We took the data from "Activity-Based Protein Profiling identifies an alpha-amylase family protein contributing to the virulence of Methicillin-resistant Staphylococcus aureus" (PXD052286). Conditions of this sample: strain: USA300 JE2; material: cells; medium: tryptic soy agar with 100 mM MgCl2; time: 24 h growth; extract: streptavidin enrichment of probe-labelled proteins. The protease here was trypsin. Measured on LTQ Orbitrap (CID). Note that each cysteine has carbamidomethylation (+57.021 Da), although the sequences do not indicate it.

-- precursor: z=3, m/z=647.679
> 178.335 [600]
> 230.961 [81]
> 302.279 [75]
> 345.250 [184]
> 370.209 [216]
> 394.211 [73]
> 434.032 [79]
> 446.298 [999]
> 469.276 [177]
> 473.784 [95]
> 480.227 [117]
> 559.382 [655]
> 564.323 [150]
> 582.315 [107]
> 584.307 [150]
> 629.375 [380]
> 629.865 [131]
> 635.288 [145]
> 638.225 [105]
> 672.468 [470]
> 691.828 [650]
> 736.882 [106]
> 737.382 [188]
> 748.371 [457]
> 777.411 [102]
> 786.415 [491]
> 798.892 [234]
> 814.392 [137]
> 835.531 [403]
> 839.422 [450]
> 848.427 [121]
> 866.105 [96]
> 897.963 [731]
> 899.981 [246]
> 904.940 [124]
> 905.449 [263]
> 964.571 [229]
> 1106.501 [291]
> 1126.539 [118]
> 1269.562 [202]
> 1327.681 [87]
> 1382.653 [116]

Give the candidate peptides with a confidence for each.
1. AANIVDETYEYILTVVK (0.99)

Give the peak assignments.
446.298 [y4], 559.382 [y5], 786.415 [y13++], 672.468 [y6], 835.531 [y7], 1106.501 [b10], 899.981 [y15++], 964.571 [y8], 370.209 [b4], 1269.562 [b11], 737.382 [y12++ iso1], 345.250 [y3], 469.276 [b5], 584.307 [b6], 564.323 [y9++], 814.392 [b8], 1382.653 [b12], 736.882 [y12++], 777.411 [y13-H2O++], 473.784 [y8-H2O++]